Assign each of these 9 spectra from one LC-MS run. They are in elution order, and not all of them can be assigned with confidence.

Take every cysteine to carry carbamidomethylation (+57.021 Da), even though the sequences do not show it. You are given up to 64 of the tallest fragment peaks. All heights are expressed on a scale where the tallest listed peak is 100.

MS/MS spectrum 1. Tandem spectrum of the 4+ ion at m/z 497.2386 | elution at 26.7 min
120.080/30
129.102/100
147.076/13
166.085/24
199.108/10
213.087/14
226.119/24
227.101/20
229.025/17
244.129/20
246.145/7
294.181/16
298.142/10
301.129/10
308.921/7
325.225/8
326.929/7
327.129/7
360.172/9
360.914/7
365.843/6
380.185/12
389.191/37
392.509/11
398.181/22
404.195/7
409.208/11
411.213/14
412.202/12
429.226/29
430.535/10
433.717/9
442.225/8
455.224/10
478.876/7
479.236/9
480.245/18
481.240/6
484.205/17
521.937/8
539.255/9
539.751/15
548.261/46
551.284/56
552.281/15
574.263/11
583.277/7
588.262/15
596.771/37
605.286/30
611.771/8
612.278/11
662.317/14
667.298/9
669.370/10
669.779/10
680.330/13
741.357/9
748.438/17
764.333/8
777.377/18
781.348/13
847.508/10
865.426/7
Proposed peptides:
* KYHPDKNPDNPEAADKF - 0.99
Mass error: -1.3 ppm | Precursor neutral mass: 1984.925 Da | Stretches of unproven order: K1-H3, P4-N7, P8-D9
Fragment ions:
120.080/30 "immonium F"
129.102/100 "?"
147.076/13 "?"
166.085/24 "y1"
199.108/10 "PE-CO internal"
213.087/14 "PD internal"
226.119/24 "?"
227.101/20 "PE internal"
229.025/17 "?"
244.129/20 "DK internal"
246.145/7 "?"
294.181/16 "y2"
298.142/10 "PEA internal"
301.129/10 "YH internal"
308.921/7 "?"
325.225/8 "?"
326.929/7 "?"
327.129/7 "NPD internal"
360.172/9 "?"
360.914/7 "?"
365.843/6 "b9³⁺"
380.185/12 "y7-H2O²⁺"
389.191/37 "y7²⁺"
392.509/11 "?"
398.181/22 "YHP internal"
404.195/7 "?"
409.208/11 "y3"
411.213/14 "b3-H2O"
412.202/12 "b3-NH3"
429.226/29 "b3"
430.535/10 "?"
433.717/9 "b7-NH3²⁺"
442.225/8 "b7²⁺"
455.224/10 "PDKN internal"
478.876/7 "?"
479.236/9 "?"
480.245/18 "y4"
481.240/6 "?"
484.205/17 "PEAAD internal"
521.937/8 "?"
539.255/9 "b9-H2O²⁺"
539.751/15 "b9-NH3²⁺"
548.261/46 "b9²⁺"
551.284/56 "y5"
552.281/15 "PDKNP internal"
574.263/11 "?"
583.277/7 "?"
588.262/15 "?"
596.771/37 "b10-NH3²⁺"
605.286/30 "b10²⁺"
611.771/8 "?"
612.278/11 "?"
662.317/14 "y6-H2O"
667.298/9 "?"
669.370/10 "?"
669.779/10 "?"
680.330/13 "y6"
741.357/9 "?"
748.438/17 "?"
764.333/8 "?"
777.377/18 "y7"
781.348/13 "?"
847.508/10 "?"
865.426/7 "b7-H2O"

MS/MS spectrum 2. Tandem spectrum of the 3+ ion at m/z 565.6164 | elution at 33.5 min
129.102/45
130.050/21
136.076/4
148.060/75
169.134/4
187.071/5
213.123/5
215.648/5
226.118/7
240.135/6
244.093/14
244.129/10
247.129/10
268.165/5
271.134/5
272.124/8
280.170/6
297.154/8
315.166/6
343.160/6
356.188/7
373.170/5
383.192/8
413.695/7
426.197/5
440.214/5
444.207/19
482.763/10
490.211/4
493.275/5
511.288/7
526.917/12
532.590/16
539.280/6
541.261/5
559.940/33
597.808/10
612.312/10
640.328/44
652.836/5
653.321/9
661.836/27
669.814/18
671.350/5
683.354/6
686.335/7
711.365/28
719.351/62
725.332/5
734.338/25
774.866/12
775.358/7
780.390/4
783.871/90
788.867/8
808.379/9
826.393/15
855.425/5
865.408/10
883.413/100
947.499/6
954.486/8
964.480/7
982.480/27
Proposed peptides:
* KEDQTEYLEERRV - 0.99
Mass error: +0.1 ppm | Precursor neutral mass: 1693.827 Da | Stretches of unproven order: T5-E6, Y7-E9, R11-V13
Fragment ions:
129.102/45 "?"
130.050/21 "?"
136.076/4 "immonium Y"
148.060/75 "?"
169.134/4 "?"
187.071/5 "?"
213.123/5 "?"
215.648/5 "y3²⁺"
226.118/7 "?"
240.135/6 "b2-H2O"
244.093/14 "?"
244.129/10 "?"
247.129/10 "?"
268.165/5 "?"
271.134/5 "?"
272.124/8 "?"
280.170/6 "y4²⁺"
297.154/8 "?"
315.166/6 "?"
343.160/6 "?"
356.188/7 "?"
373.170/5 "b3"
383.192/8 "?"
413.695/7 "?"
426.197/5 "?"
440.214/5 "?"
444.207/19 "?"
482.763/10 "y7²⁺"
490.211/4 "?"
493.275/5 "?"
511.288/7 "?"
526.917/12 "?"
532.590/16 "?"
539.280/6 "?"
541.261/5 "?"
559.940/33 "precursor-NH3³⁺"
597.808/10 "y9²⁺"
612.312/10 "?"
640.328/44 "?"
652.836/5 "y10-H2O²⁺"
653.321/9 "y10-NH3²⁺"
661.836/27 "y10²⁺"
669.814/18 "?"
671.350/5 "y5-NH3"
683.354/6 "?"
686.335/7 "?"
711.365/28 "?"
719.351/62 "y11²⁺"
725.332/5 "?"
734.338/25 "?"
774.866/12 "y12-H2O²⁺"
775.358/7 "y12-NH3²⁺"
780.390/4 "?"
783.871/90 "y12²⁺"
788.867/8 "?"
808.379/9 "?"
826.393/15 "?"
855.425/5 "?"
865.408/10 "?"
883.413/100 "?"
947.499/6 "y7-NH3"
954.486/8 "?"
964.480/7 "?"
982.480/27 "?"
Likely co-fragmented peptide: KDEAPVADGVE [z=2] - 148.060 y1, 244.129 b2, 247.129 y2, 444.207 b4, 490.211 y5, 541.261 b5, 640.328 b6, 686.335 y7, 711.365 b7, 826.393 b8, 883.413 b9, 982.480 b10

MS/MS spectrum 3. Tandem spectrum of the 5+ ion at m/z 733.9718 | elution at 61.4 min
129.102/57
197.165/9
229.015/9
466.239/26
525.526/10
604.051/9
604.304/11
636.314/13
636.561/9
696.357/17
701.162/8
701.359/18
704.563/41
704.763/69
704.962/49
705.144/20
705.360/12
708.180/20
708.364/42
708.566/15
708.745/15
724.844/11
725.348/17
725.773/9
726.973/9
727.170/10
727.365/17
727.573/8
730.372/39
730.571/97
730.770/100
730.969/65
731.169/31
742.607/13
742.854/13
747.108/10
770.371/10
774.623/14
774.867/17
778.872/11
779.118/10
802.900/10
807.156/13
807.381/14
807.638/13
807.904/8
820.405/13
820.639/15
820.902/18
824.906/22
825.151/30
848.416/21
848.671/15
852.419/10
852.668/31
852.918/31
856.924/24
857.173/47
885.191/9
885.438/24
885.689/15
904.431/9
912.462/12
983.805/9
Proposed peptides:
* KIQALQQQADEAEDRAQGLQRELDGERERRE - 0.60
Precursor neutral mass: 3664.823 Da
Fragment ions:
129.102/57 "?"
197.165/9 "?"
229.015/9 "?"
466.239/26 "y7²⁺"
525.526/10 "?"
604.051/9 "?"
604.304/11 "?"
636.314/13 "y10-NH3²⁺"
636.561/9 "?"
696.357/17 "?"
701.162/8 "?"
701.359/18 "?"
704.563/41 "?"
704.763/69 "?"
704.962/49 "?"
705.144/20 "?"
705.360/12 "?"
708.180/20 "?"
708.364/42 "?"
708.566/15 "?"
708.745/15 "?"
724.844/11 "?"
725.348/17 "?"
725.773/9 "?"
726.973/9 "?"
727.170/10 "?"
727.365/17 "b13²⁺"
727.573/8 "?"
730.372/39 "precursor-H2O⁵⁺"
730.571/97 "precursor-NH3⁵⁺"
730.770/100 "precursor-NH3⁵⁺ isotope"
730.969/65 "precursor-NH3⁵⁺ 2nd isotope"
731.169/31 "precursor-NH3⁵⁺ 3rd isotope"
742.607/13 "?"
742.854/13 "?"
747.108/10 "?"
770.371/10 "?"
774.623/14 "?"
774.867/17 "?"
778.872/11 "?"
779.118/10 "?"
802.900/10 "?"
807.156/13 "?"
807.381/14 "?"
807.638/13 "?"
807.904/8 "?"
820.405/13 "?"
820.639/15 "?"
820.902/18 "?"
824.906/22 "?"
825.151/30 "?"
848.416/21 "?"
848.671/15 "?"
852.419/10 "?"
852.668/31 "?"
852.918/31 "?"
856.924/24 "?"
857.173/47 "?"
885.191/9 "?"
885.438/24 "?"
885.689/15 "?"
904.431/9 "?"
912.462/12 "b24³⁺"
983.805/9 "?"

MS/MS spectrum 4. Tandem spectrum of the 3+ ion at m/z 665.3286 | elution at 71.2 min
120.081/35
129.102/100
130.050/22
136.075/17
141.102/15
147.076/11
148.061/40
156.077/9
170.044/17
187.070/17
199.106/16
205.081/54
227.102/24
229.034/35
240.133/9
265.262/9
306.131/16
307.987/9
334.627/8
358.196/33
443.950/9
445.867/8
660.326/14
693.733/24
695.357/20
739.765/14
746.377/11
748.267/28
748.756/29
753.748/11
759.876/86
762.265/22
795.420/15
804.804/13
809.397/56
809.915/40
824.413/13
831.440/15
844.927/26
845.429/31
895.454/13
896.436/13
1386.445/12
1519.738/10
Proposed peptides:
* KMKGDYYRYLAEVATGE - 0.90
Mass error: +1.2 ppm | Precursor neutral mass: 1992.964 Da | Stretches of unproven order: K1-A11, V13-A14
Fragment ions:
120.081/35 "?"
129.102/100 "?"
130.050/22 "y1-H2O"
136.075/17 "immonium Y"
141.102/15 "?"
147.076/11 "?"
148.061/40 "y1"
156.077/9 "?"
170.044/17 "?"
187.070/17 "y2-H2O"
199.106/16 "?"
205.081/54 "y2"
227.102/24 "?"
229.034/35 "?"
240.133/9 "?"
265.262/9 "?"
306.131/16 "y3"
307.987/9 "?"
334.627/8 "?"
358.196/33 "?"
443.950/9 "?"
445.867/8 "?"
660.326/14 "?"
693.733/24 "?"
695.357/20 "b11²⁺"
739.765/14 "?"
746.377/11 "?"
748.267/28 "?"
748.756/29 "?"
753.748/11 "?"
759.876/86 "b12²⁺"
762.265/22 "?"
795.420/15 "?"
804.804/13 "?"
809.397/56 "?"
809.915/40 "?"
824.413/13 "?"
831.440/15 "?"
844.927/26 "b14²⁺"
845.429/31 "b14²⁺ isotope"
895.454/13 "b15²⁺"
896.436/13 "?"
1386.445/12 "?"
1519.738/10 "?"

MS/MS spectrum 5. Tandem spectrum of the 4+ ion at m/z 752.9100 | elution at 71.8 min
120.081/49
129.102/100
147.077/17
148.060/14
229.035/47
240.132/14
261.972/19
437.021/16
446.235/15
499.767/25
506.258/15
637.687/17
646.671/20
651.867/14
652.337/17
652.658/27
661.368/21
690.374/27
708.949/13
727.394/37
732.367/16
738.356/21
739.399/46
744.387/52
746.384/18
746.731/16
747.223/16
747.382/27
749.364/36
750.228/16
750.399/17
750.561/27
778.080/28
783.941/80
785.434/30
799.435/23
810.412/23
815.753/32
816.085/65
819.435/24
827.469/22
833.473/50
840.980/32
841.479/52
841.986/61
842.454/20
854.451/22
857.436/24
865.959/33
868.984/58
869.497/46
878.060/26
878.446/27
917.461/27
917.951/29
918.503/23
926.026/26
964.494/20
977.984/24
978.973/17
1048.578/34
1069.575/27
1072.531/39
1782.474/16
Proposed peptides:
* KLIIVEGCQRQGAIVAVTGDGVNDSPALK - 0.90
Mass error: -0.5 ppm | Precursor neutral mass: 3007.611 Da | Stretches of unproven order: K1-C8, Q9-Q11, G12-A13, V17-T18, G19-V22, N23-K29
Fragment ions:
120.081/49 "?"
129.102/100 "y1-H2O"
147.077/17 "?"
148.060/14 "?"
229.035/47 "?"
240.132/14 "?"
261.972/19 "?"
437.021/16 "?"
446.235/15 "?"
499.767/25 "?"
506.258/15 "?"
637.687/17 "?"
646.671/20 "?"
651.867/14 "?"
652.337/17 "?"
652.658/27 "?"
661.368/21 "?"
690.374/27 "?"
708.949/13 "?"
727.394/37 "b13²⁺"
732.367/16 "?"
738.356/21 "?"
739.399/46 "?"
744.387/52 "y7"
746.384/18 "?"
746.731/16 "?"
747.223/16 "?"
747.382/27 "?"
749.364/36 "?"
750.228/16 "?"
750.399/17 "?"
750.561/27 "?"
778.080/28 "?"
783.941/80 "b14²⁺"
785.434/30 "?"
799.435/23 "?"
810.412/23 "?"
815.753/32 "?"
816.085/65 "?"
819.435/24 "?"
827.469/22 "?"
833.473/50 "b15²⁺"
840.980/32 "?"
841.479/52 "?"
841.986/61 "?"
842.454/20 "y18²⁺"
854.451/22 "?"
857.436/24 "?"
865.959/33 "?"
868.984/58 "b16²⁺"
869.497/46 "?"
878.060/26 "?"
878.446/27 "?"
917.461/27 "?"
917.951/29 "?"
918.503/23 "?"
926.026/26 "?"
964.494/20 "?"
977.984/24 "?"
978.973/17 "?"
1048.578/34 "y21²⁺"
1069.575/27 "?"
1072.531/39 "y11"
1782.474/16 "?"

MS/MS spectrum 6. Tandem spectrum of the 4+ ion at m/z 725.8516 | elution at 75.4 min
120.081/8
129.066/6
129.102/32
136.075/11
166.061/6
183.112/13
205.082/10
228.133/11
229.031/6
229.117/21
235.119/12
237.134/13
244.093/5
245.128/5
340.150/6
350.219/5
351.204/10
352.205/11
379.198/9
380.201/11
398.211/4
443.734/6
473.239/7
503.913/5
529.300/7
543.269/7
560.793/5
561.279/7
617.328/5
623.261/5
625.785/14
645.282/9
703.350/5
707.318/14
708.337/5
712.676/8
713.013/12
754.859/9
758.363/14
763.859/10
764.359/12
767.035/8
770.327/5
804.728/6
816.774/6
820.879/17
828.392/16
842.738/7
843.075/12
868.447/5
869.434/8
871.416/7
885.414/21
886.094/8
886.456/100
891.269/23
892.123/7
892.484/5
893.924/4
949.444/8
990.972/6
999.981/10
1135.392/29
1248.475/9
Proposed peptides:
* KLATDKNDPHLCDFIETHYLNEQV - 0.99
Mass error: -1.3 ppm | Precursor neutral mass: 2899.377 Da | Stretches of unproven order: K1-D5, K6-D8, P9-H10, C12-D13, I15-E16, E22-V24
Fragment ions:
120.081/8 "immonium F"
129.066/6 "?"
129.102/32 "?"
136.075/11 "immonium Y"
166.061/6 "?"
183.112/13 "?"
205.082/10 "?"
228.133/11 "y2-H2O"
229.031/6 "?"
229.117/21 "y2-NH3"
235.119/12 "?"
237.134/13 "?"
244.093/5 "?"
245.128/5 "?"
340.150/6 "?"
350.219/5 "?"
351.204/10 "?"
352.205/11 "?"
379.198/9 "?"
380.201/11 "?"
398.211/4 "?"
443.734/6 "b8²⁺"
473.239/7 "?"
503.913/5 "?"
529.300/7 "b5"
543.269/7 "?"
560.793/5 "b10²⁺"
561.279/7 "?"
617.328/5 "b11²⁺"
623.261/5 "PHLCD internal"
625.785/14 "?"
645.282/9 "?"
703.350/5 "?"
707.318/14 "?"
708.337/5 "?"
712.676/8 "b18³⁺"
713.013/12 "b18³⁺ isotope"
754.859/9 "b13²⁺"
758.363/14 "?"
763.859/10 "?"
764.359/12 "?"
767.035/8 "b19³⁺"
770.327/5 "PHLCDF internal"
804.728/6 "b20³⁺"
816.774/6 "?"
820.879/17 "?"
828.392/16 "b14²⁺"
842.738/7 "b21³⁺"
843.075/12 "b21³⁺ isotope"
868.447/5 "b8-H2O"
869.434/8 "b8-NH3"
871.416/7 "?"
885.414/21 "y7-NH3"
886.094/8 "?"
886.456/100 "b8"
891.269/23 "?"
892.123/7 "?"
892.484/5 "?"
893.924/4 "?"
949.444/8 "b16²⁺"
990.972/6 "b17-H2O²⁺"
999.981/10 "b17²⁺"
1135.392/29 "?"
1248.475/9 "?"

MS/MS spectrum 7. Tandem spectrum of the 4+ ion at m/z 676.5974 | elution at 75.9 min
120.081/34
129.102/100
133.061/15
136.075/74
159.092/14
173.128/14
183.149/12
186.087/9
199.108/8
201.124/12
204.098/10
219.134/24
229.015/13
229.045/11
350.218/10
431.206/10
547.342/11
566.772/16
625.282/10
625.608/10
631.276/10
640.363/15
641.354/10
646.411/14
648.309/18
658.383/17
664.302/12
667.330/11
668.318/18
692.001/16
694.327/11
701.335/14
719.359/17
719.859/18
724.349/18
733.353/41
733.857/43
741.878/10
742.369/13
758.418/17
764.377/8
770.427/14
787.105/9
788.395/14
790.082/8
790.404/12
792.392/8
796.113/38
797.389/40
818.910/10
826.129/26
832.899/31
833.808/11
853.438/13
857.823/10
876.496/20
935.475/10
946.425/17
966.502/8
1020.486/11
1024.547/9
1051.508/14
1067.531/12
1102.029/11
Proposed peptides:
* KMSGSGRELGEYGLQAYTEVKTVTV - 0.90
Mass error: +0.7 ppm | Precursor neutral mass: 2702.360 Da | Stretches of unproven order: K1-E11, G13-L14, T18-E19, K21-V23, T24-V25
Fragment ions:
120.081/34 "?"
129.102/100 "?"
133.061/15 "?"
136.075/74 "immonium Y"
159.092/14 "?"
173.128/14 "?"
183.149/12 "?"
186.087/9 "?"
199.108/8 "?"
201.124/12 "y2-H2O"
204.098/10 "?"
219.134/24 "y2"
229.015/13 "?"
229.045/11 "?"
350.218/10 "?"
431.206/10 "?"
547.342/11 "y5"
566.772/16 "b11²⁺"
625.282/10 "?"
625.608/10 "?"
631.276/10 "?"
640.363/15 "?"
641.354/10 "?"
646.411/14 "y6"
648.309/18 "b12²⁺"
658.383/17 "?"
664.302/12 "?"
667.330/11 "?"
668.318/18 "?"
692.001/16 "?"
694.327/11 "?"
701.335/14 "?"
719.359/17 "?"
719.859/18 "?"
724.349/18 "b14-H2O²⁺"
733.353/41 "b14²⁺"
733.857/43 "b14²⁺ isotope"
741.878/10 "?"
742.369/13 "?"
758.418/17 "y7-NH3"
764.377/8 "?"
770.427/14 "?"
787.105/9 "?"
788.395/14 "b15-H2O²⁺"
790.082/8 "?"
790.404/12 "?"
792.392/8 "?"
796.113/38 "?"
797.389/40 "b15²⁺"
818.910/10 "?"
826.129/26 "?"
832.899/31 "b16²⁺"
833.808/11 "?"
853.438/13 "?"
857.823/10 "?"
876.496/20 "y8"
935.475/10 "?"
946.425/17 "?"
966.502/8 "?"
1020.486/11 "b19-H2O²⁺"
1024.547/9 "?"
1051.508/14 "?"
1067.531/12 "?"
1102.029/11 "?"

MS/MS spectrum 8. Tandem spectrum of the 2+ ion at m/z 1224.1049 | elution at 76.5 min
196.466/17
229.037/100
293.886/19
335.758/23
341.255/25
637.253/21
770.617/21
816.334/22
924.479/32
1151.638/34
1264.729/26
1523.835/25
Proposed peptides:
* KVIPAADLSQQISTAGTEASGTGNM - 0.60
Precursor neutral mass: 2446.195 Da
Fragment ions:
196.466/17 "?"
229.037/100 "?"
293.886/19 "?"
335.758/23 "?"
341.255/25 "b3"
637.253/21 "y7"
770.617/21 "?"
816.334/22 "?"
924.479/32 "?"
1151.638/34 "b11"
1264.729/26 "b12"
1523.835/25 "b15"

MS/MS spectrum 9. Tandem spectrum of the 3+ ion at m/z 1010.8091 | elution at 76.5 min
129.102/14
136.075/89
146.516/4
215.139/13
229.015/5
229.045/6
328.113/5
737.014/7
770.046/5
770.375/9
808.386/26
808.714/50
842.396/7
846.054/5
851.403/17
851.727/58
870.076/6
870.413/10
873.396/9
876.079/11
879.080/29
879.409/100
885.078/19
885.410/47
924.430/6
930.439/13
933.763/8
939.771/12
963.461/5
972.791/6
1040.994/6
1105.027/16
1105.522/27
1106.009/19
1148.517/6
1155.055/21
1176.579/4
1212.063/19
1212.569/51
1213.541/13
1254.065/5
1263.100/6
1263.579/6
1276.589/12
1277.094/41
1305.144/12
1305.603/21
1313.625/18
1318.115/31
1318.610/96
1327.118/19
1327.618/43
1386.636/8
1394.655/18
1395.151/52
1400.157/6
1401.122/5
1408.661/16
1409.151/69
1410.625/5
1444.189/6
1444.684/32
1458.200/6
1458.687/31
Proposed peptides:
* KCCTESLVNRRPCFSALEVDETYVP - 0.90
Mass error: +0.3 ppm | Precursor neutral mass: 3029.405 Da | Stretches of unproven order: K1-E5, S6-E18, V19-D20
Fragment ions:
129.102/14 "?"
136.075/89 "immonium Y"
146.516/4 "?"
215.139/13 "y2"
229.015/5 "?"
229.045/6 "?"
328.113/5 "?"
737.014/7 "?"
770.046/5 "?"
770.375/9 "?"
808.386/26 "?"
808.714/50 "?"
842.396/7 "?"
846.054/5 "?"
851.403/17 "?"
851.727/58 "?"
870.076/6 "?"
870.413/10 "?"
873.396/9 "?"
876.079/11 "?"
879.080/29 "?"
879.409/100 "?"
885.078/19 "?"
885.410/47 "?"
924.430/6 "?"
930.439/13 "?"
933.763/8 "?"
939.771/12 "?"
963.461/5 "?"
972.791/6 "?"
1040.994/6 "?"
1105.027/16 "b18²⁺"
1105.522/27 "b18²⁺ isotope"
1106.009/19 "?"
1148.517/6 "?"
1155.055/21 "?"
1176.579/4 "y20²⁺"
1212.063/19 "b20²⁺"
1212.569/51 "b20²⁺ isotope"
1213.541/13 "?"
1254.065/5 "?"
1263.100/6 "?"
1263.579/6 "?"
1276.589/12 "b21²⁺"
1277.094/41 "?"
1305.144/12 "?"
1305.603/21 "?"
1313.625/18 "?"
1318.115/31 "b22-H2O²⁺"
1318.610/96 "b22-NH3²⁺"
1327.118/19 "b22²⁺"
1327.618/43 "b22²⁺ isotope"
1386.636/8 "?"
1394.655/18 "?"
1395.151/52 "?"
1400.157/6 "b23-NH3²⁺"
1401.122/5 "?"
1408.661/16 "b23²⁺"
1409.151/69 "?"
1410.625/5 "?"
1444.189/6 "?"
1444.684/32 "?"
1458.200/6 "b24²⁺"
1458.687/31 "?"

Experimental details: The specimen is from Homo sapiens. 1% sarkosyl extraction of frontal cortex, 100,000g pellet, trypsin or Lys-N digestion, stable isotope labelled standards, label-free LC-MS/MS on Orbitrap. The sample: material: frontal cortex; clinical group: Alzheimer's disease. The proteins had been digested by Lys-N. The spectra come from Orbitrap Eclipse, and fragmentation was by HCD.